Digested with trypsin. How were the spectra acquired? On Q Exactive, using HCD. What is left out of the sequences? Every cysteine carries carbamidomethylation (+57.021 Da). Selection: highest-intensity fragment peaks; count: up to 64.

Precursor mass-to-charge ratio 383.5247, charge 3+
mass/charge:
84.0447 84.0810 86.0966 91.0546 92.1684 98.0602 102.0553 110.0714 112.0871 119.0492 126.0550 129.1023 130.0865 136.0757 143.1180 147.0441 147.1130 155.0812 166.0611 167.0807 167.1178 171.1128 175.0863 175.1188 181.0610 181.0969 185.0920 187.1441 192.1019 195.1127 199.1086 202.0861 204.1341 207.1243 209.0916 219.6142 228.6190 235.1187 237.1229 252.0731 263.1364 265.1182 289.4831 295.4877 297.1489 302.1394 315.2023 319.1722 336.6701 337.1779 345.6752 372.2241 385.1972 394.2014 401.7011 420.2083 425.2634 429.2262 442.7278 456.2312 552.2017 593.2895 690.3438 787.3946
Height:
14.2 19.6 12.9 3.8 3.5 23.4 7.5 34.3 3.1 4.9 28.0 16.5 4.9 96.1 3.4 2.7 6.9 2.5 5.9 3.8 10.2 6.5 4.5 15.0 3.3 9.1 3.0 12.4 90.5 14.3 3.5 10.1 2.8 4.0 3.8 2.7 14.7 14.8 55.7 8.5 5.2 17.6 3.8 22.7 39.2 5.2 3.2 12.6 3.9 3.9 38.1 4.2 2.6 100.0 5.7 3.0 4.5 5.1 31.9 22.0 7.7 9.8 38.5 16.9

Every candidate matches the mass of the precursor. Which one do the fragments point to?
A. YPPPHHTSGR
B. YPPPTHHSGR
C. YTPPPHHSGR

Candidate C. The b and y ions that match come to 2 for A, 6 for B and 12 for C.

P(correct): 99%
Marked peaks:
ion	m/z
y1	175.12
y3	319.17
y4	456.23
y4^2	228.62
y5	593.29
y5^2	297.15
y6	690.34
y6^2	345.68
y7	787.39
y7^2	394.20
y7^3	263.14
y8^2	442.73
y8^3	295.49
b2	265.12
y4-H2O^2	219.61
y6-H2O^2	336.67
y7-H2O^2	385.20
a2	237.12
internal PP-CO	167.12
internal TP-CO	171.11
internal TP-H2O	181.10
internal PP	195.11
internal TP	199.11
internal PH-CO	207.12
internal PH	235.12
internal PPPH	429.23
imm. H	110.07
imm. R-NH3	112.09
imm. Y	136.08